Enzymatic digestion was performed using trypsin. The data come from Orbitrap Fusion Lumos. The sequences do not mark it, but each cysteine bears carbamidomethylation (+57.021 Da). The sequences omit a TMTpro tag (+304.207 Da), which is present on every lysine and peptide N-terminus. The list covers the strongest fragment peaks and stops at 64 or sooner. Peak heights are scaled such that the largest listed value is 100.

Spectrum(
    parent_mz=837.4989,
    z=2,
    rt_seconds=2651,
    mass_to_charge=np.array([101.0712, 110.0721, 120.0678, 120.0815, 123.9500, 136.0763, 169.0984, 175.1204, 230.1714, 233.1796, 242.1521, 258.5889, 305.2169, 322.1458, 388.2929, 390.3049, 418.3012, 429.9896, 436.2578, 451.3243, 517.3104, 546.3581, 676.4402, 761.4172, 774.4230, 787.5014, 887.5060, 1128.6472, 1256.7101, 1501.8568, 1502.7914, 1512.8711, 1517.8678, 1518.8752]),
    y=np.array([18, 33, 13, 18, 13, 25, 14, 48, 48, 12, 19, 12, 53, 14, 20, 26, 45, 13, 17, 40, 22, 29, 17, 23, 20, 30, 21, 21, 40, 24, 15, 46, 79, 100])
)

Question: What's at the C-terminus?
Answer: Arginine, written R.

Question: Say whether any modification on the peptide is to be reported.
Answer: The answer is no.

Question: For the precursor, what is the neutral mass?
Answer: 1672.983 Da, calculated as (m/z − 1.00728) × 2.

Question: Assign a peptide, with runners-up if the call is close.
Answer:
1. IQLQIQETLQR, very strong, 99%

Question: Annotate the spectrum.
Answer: {"y1": 175.1204, "y4": 517.3104, "y6": 774.4230, "y7": 887.5060, "y9": 1128.6472, "y10": 1256.7101, "b1": 418.3012, "b2": 546.3581, "b4": 787.5014, "a1": 390.3049, "immonium Q": 101.0712, "tag ion": 305.2169}

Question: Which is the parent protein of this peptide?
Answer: Nuclear pore complex protein Nup155 (Nup155, Q99P88), residues 1153 to 1163.

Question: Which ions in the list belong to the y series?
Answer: y1, y4, y6, y7, y9 and y10.

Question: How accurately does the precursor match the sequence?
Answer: The calculated m/z equals 837.4971; accordingly, the error equals +2.1 ppm.

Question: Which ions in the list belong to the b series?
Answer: b1, b2 and b4.